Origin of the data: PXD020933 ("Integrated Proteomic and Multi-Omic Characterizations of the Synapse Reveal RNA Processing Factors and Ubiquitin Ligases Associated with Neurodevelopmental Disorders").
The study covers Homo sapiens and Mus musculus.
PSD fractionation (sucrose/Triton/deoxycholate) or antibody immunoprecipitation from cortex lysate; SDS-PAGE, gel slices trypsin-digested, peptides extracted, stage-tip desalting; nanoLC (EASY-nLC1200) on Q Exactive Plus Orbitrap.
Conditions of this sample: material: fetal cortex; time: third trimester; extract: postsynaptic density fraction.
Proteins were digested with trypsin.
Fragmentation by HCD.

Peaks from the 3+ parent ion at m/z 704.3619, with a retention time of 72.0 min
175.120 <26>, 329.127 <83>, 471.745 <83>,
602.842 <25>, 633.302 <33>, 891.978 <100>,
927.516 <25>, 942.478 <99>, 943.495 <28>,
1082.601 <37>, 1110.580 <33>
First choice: C[Carbamidomethyl]PAPPRGPPAPAPEVEELAR (tentative)
Measured neutral mass: 2110.064 Da
What each peak is:
175.120 <26> "y1", 329.127 <83> "b3", 471.745 <83> "y8^2+",
602.842 <25> "unknown", 633.302 <33> "unknown", 891.978 <100> "y17^2+",
927.516 <25> "unknown", 942.478 <99> "y8", 943.495 <28> "unknown",
1082.601 <37> "unknown", 1110.580 <33> "y10"